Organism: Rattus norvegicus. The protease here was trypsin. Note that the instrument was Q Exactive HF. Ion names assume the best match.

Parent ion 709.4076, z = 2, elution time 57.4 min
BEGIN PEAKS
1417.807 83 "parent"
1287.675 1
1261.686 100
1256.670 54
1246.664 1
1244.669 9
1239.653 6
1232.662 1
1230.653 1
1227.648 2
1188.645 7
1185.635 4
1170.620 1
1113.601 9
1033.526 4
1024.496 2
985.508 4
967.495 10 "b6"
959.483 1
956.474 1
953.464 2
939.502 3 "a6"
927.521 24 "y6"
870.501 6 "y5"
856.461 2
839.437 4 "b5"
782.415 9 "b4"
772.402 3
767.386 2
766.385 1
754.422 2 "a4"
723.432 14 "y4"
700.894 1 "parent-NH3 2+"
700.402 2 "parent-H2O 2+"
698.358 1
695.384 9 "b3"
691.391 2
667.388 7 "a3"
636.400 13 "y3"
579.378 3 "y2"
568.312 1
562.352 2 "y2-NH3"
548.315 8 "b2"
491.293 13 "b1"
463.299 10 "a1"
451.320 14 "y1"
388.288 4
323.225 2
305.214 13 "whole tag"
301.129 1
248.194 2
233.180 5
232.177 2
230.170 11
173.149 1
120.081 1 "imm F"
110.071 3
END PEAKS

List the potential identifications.
(+304.21)-WGFSGQK(+304.21) (99%)